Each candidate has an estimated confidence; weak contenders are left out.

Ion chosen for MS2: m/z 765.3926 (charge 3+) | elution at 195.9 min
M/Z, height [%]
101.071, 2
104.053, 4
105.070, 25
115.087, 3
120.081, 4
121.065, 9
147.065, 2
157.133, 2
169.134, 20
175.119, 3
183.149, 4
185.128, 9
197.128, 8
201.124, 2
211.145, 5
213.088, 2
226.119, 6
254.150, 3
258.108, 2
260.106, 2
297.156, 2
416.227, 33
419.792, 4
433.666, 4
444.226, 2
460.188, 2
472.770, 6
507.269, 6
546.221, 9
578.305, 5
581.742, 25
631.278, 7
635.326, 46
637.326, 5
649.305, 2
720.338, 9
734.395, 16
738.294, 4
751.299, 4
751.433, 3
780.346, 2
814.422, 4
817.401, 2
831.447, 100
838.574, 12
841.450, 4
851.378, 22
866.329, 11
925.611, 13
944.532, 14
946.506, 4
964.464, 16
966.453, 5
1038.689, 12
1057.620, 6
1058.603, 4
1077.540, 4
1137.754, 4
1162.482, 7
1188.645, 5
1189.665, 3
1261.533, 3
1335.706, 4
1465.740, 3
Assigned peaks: {"y1 +R": 175.119, "y4 +ANF": 507.269, "y5 +A": 578.305, "y6 +G": 635.326, "y7 +V": 734.395, "y8 +P": 831.447, "y8^2": 416.227, "y9 +L": 944.532, "y9^2": 472.770, "y10 +I": 1057.620, "y8-NH3": 814.422, "a2": 101.071, "int LA-CO": 157.133, "int PV-CO": 169.134, "int LP-CO": 183.149, "int LA": 185.128, "int PV": 197.128, "int LP": 211.145, "int PVG": 254.150, "int QE": 258.108, "immonium M": 104.053, "immonium F": 120.081}
Putative peptide: AGNKLAM[Oxidation]QEFMILPVGAANFR, favoured, 80%; else AGNKLAMQEFM[Oxidation]ILPVGAANFR, outside chance, 10%
Protein's organism: Homo sapiens
Measured neutral mass: 2293.156 Da

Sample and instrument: Sample species: Homo sapiens. Sample details: material: FFPE prostate tissue; extract: whole cell protein extract; method: super-SILAC spike-in, SAX fractionation, Q Exactive. Fragmentation method: HCD.